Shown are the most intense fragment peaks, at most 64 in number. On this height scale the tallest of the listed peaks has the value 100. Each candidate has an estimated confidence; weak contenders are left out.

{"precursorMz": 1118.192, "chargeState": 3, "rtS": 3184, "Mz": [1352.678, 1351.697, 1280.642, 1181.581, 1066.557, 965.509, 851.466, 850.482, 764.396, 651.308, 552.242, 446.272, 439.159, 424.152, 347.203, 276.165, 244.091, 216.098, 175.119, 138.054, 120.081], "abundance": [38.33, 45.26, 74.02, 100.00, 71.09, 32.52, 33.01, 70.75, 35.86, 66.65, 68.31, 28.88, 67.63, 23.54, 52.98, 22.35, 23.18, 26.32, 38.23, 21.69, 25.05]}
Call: DEGHIVLSGDSNTADQNTFAVDTDSGFLVATR (0.90)
Chemical formula: C141H218N40O55; Monoisotopic mass: 3351.5491 Da; Bond coverage: 14 of 31; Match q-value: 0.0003; Neutral mass: 3351.554 Da; Residues whose order the peaks leave open: D1-H4, S8-F19, S25-L28
What each peak is: y11 at 1181.581; y12 at 1280.642; y10 at 1066.557; y8 at 850.482; b5 at 552.242; b4 at 439.159; b6 at 651.308; y3 at 347.203; y13 at 1351.697; y1 at 175.119; b7 at 764.396; y9 at 965.509; y4 at 446.272; int. NT at 216.098; imm F at 120.081; int. DQ at 244.091; y2 at 276.165

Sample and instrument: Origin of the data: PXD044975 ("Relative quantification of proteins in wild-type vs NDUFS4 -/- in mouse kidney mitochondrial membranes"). Derived from Mus musculus. Cleavage enzyme: trypsin. Instrument used: Q Exactive HF. Fragmentation used: HCD.